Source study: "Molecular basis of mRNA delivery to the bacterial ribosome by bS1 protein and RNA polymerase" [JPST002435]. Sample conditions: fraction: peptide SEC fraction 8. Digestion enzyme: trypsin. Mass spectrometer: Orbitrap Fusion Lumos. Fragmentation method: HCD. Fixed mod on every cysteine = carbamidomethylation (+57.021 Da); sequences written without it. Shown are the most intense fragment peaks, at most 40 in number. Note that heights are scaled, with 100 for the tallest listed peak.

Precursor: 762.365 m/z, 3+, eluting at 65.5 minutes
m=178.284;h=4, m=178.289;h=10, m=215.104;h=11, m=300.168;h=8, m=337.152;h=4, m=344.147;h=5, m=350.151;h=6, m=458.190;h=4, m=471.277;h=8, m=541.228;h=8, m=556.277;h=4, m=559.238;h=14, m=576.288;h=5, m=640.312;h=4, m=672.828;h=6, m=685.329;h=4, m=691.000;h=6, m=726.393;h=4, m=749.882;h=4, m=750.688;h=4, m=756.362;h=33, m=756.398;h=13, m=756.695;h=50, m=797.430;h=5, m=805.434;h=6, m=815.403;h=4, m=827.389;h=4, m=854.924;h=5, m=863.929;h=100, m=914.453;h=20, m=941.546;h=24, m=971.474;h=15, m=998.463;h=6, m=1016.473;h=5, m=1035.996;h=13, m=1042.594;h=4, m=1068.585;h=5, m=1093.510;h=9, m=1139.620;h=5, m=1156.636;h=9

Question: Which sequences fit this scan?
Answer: VDENTPMEETASALAHAVQSGK (confidence 0.99)

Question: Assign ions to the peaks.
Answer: 215.104 = b2; 344.147 = b3; 458.190 = b4; 541.228 = b5-18; 559.238 = b5; 691.000 = y20^3+; 726.393 = y7; 749.882 = y15^2+; 756.362 = parent-18^3+; 756.695 = parent-17^3+; 797.430 = y8; 815.403 = y16^2+; 854.924 = y17-18^2+; 863.929 = y17^2+; 914.453 = y18^2+; 971.474 = y19^2+; 1035.996 = y20^2+; 1068.585 = y11; 1093.510 = y21^2+; 1139.620 = y12
Looks chimeric with: EPQGFVADATINTPNGVLVASGK (3+), giving 941.546 = y10; 1016.473 = b10; 1042.594 = y11; 1156.636 = y12